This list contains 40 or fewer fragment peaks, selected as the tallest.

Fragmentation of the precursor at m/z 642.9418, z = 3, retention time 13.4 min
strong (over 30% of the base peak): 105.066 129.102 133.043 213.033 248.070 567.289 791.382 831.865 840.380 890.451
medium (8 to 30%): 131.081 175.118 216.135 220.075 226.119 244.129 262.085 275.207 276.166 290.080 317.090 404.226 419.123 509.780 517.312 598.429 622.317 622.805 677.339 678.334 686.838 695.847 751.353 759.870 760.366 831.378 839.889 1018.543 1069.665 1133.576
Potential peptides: {"SC[Carbamidomethyl]C[Carbamidomethyl]EEQN[Deamidated]KVNC[Carbamidomethyl]LQTR": 0.99}
Modifications: carbamidomethylation on C2, carbamidomethylation on C3, deamidation on N7 and carbamidomethylation on C11
Calculated monoisotopic mass: 1925.8030 Da
Mass error: +0.3 ppm
Explained intensity: 70%
Bonds covered: 12 of 14
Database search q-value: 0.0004
Protein: Afamin (AFM, P43652)
Location: 191-205
Taxon: Homo sapiens
Precursor neutral mass: 1925.804 Da
Identified fragments:
- imm(C(cam)), 133.043
- y1, 175.118
- int. N[Deamidated]K-CO, 216.135
- a2, 220.075
- int. N[Deamidated]K, 244.129
- b2, 248.070
- int. C[Carbamidomethyl]E-CO, 262.085
- y2, 276.166
- int. C[Carbamidomethyl]E, 290.080
- y3, 404.226
- int. C[Carbamidomethyl]EE, 419.123
- y8^2, 509.780
- y4, 517.312
- y9^2, 567.289
- y10-H2O^2, 622.317
- y10-NH3^2, 622.805
- y5, 677.339
- y11-H2O^2, 686.838
- y11^2, 695.847
- y12-H2O^2, 751.353
- y12^2, 760.366
- y6, 791.382
- y13-H2O^2, 831.378
- y13-NH3^2, 831.865
- y13^2, 840.380
- y7, 890.451
- y8, 1018.543
- y9, 1133.576

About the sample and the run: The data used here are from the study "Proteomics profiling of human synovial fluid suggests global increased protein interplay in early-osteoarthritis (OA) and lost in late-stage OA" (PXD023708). The material is from Homo sapiens. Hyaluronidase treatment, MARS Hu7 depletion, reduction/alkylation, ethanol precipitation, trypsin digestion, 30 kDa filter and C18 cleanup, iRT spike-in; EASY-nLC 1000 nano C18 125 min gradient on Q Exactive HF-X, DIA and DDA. Experimental condition: material: synovial fluid; clinical group: knee osteoarthritis. The digesting enzyme was trypsin. The instrument in this experiment was Q Exactive HF-X; ions were fragmented by HCD.